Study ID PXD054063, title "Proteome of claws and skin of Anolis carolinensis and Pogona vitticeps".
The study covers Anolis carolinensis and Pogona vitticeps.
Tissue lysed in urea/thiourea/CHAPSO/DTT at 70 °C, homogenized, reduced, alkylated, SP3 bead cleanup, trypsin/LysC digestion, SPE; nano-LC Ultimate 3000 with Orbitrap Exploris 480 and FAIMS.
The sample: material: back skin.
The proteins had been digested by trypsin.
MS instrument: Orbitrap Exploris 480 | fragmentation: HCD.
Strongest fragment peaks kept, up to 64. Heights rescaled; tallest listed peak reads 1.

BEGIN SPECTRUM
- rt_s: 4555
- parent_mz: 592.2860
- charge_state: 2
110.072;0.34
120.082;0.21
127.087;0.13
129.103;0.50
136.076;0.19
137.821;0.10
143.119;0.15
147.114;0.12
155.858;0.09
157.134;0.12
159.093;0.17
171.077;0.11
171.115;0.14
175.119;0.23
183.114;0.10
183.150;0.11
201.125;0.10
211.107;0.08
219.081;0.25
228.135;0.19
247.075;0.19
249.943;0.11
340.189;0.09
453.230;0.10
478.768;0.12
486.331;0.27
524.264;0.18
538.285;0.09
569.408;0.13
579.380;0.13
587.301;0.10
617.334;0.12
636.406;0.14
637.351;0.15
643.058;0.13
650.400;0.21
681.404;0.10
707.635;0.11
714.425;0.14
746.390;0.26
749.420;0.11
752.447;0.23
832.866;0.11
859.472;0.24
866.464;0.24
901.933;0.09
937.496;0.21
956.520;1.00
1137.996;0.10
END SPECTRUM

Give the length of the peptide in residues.
Residue count: 10.

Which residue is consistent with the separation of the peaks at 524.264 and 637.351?
Gap of 113.087 observed, consistent with residue mass 113.084 for leucine or isoleucine (L/I).

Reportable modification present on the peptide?
Negative.

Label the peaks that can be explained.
[(175.119, "y1 +R"), (453.230, "y3 +FM"), (524.264, "y4 +A"), (637.351, "y5 +L"), (866.464, "y7 +TQ"), (937.496, "y8 +A"), (247.075, "b2 +DM"), (219.081, "a2"), (120.082, "imm. F")]

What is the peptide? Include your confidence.
DMATQLAFMR
Certainty: high

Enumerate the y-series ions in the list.
y1, y3, y4, y5, y7 and y8.

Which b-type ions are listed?
b2.

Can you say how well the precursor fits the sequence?
Calculated m/z 592.2836 implies an error of +4.1 ppm.

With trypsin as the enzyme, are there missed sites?
The peptide contains none.